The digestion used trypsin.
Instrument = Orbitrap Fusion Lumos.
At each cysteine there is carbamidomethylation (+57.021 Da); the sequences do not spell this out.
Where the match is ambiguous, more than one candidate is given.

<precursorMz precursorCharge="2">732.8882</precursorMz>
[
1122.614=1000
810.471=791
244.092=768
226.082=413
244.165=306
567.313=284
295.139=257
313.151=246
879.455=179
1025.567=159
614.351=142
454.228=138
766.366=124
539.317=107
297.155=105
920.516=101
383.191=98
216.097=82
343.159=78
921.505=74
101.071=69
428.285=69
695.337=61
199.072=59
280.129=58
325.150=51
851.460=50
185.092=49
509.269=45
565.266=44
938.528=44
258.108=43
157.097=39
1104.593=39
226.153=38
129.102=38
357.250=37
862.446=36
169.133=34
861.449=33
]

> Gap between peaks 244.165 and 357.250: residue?
The gap amounts to 113.085; the matching residue is leucine or isoleucine (L/I) at residue mass 113.084.

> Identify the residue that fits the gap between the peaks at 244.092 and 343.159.
Gap of 99.067 observed, consistent with residue mass 99.068 for valine (V).

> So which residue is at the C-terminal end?
Residue: lysine (K).

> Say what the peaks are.
imm. Q: 101.071
y1-H2O: 129.102
internal VG: 157.097
internal PS: 185.092
a2: 216.097
b2-H2O: 226.082
y2-H2O: 226.153
b2: 244.092
y2: 244.165
internal GEA: 258.108
internal PSQ-H2O: 295.139
internal PSQ: 313.151
b3-H2O: 325.150
b3: 343.159
y3: 357.250
internal PVGE: 383.191
y4: 428.285
internal PVGEA: 454.228
internal PSQPV: 509.269
y5-H2O: 539.317
internal PVGEAL: 567.313
y6: 614.351
y8: 810.471
y9-H2O: 920.516
y9-NH3: 921.505
y9: 938.528
y10: 1025.567
y11-H2O: 1104.593
y11: 1122.614

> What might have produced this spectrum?
ENVPSQPVGEALPK (99%)

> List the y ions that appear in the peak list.
y2, y3, y4, y6, y8, y9, y10 and y11.

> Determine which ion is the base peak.
m/z 1122.614 is identified as y11, representing the last 11 residues (PSQPVGEALPK), charge 1+.

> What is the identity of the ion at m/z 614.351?
mz=614.351; ion=y6; description=the last 6 residues (GEALPK), charge 1+